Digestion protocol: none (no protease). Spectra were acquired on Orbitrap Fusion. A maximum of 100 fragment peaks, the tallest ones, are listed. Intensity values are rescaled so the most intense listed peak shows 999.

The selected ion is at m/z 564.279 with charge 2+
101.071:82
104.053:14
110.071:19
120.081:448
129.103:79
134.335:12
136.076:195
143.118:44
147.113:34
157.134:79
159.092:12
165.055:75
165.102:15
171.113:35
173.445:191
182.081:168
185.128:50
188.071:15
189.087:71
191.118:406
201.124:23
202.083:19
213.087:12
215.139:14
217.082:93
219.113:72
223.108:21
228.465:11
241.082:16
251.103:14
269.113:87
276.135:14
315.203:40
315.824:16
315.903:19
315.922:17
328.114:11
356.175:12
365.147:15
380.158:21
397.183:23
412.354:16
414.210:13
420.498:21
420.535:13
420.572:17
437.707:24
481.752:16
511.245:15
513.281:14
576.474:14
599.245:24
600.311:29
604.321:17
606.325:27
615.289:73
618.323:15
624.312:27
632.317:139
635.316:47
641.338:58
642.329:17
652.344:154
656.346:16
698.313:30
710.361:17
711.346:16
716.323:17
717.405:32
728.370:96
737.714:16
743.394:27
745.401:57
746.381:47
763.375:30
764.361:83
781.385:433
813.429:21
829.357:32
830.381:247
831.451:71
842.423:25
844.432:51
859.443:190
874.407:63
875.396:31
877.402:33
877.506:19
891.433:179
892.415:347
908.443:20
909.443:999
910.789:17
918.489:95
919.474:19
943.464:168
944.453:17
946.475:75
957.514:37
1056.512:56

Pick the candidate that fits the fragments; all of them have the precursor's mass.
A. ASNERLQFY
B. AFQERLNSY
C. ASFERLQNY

Candidate B. Totals of matched b and y ions: 3 for A, 11 for B and 3 for C.

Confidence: very high
Explained peaks:
imm(Q): 101.071
imm(F): 120.081
imm(Y): 136.076
y1: 182.081
a2: 191.118
internal NS: 202.083
b2: 219.113
y2-18: 251.103
y2: 269.113
internal FQ: 276.135
y3-18: 365.147
internal QER: 414.210
internal ERLN: 513.281
a5: 604.321
b5-17: 615.289
b5: 632.317
y5-17: 635.316
y5: 652.344
a6: 717.405
b6-17: 728.370
b6: 745.401
y6-18: 763.375
y6-17: 764.361
y6: 781.385
a7: 831.451
b7-17: 842.423
b7: 859.443
y7-18: 891.433
y7-17: 892.415
y7: 909.443
b8: 946.475
y8: 1056.512